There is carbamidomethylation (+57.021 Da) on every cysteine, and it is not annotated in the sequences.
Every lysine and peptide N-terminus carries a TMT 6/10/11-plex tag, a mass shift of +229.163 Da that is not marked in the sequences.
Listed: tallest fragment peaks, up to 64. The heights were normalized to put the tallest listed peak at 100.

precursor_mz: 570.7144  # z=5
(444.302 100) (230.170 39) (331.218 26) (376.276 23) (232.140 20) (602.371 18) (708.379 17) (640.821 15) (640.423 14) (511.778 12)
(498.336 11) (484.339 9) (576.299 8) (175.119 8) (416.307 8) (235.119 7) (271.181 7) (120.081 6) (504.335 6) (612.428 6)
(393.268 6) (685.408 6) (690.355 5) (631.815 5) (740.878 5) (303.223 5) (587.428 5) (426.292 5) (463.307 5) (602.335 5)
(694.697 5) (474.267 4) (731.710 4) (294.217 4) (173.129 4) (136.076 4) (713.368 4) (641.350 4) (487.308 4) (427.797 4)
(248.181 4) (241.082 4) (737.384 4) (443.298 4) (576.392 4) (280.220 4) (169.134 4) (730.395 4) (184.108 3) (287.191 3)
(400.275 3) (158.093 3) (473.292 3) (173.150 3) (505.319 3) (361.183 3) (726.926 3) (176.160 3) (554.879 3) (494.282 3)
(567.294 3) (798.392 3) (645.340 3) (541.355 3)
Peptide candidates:
  TLPVQEKDTVEESARPHLEGR (confidence 99%)
Error: -3.2 ppm
Matched intensity: 67%
From protein: NADH:ubiquinone oxidoreductase core subunit V3 (Ndufv3, Q3U422)
Position in protein: 378-398
Taxon: Mus musculus
Measured neutral mass: 2848.536 Da
Annotation: y1-NH3 158.09 | y1 175.12 | tag ion 230.17 | y2 232.14 | PH internal 235.12 | a1 303.22 | b1 331.22 | y3 361.18 | a2 416.31 | b2-H2O 426.29 | b2 444.30 | KD internal 473.29 | y4 474.27 | EK internal 487.31 | y9++ 511.78 | b3 541.36 | y10-H2O++ 567.29 | y10++ 576.30 | EKD internal 602.34 | a4 612.43 | y11-H2O++ 631.82 | b4 640.42 | y11++ 640.82 | b8++ 685.41 | y12++ 690.36 | y16+++ 694.70 | y6 708.38 | b9-H2O++ 726.93 | QEKD internal 730.40 | y17+++ 737.38 | y13++ 740.88 | y14++ 798.39

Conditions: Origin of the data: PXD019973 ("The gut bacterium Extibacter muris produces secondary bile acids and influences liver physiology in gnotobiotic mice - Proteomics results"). Sample organism: Mus musculus. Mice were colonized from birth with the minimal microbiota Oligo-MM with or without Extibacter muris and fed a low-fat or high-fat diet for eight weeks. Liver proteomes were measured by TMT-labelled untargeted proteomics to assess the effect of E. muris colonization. Sample details: material: liver. Cleaved with trypsin. MS/MS acquired on Q Exactive HF.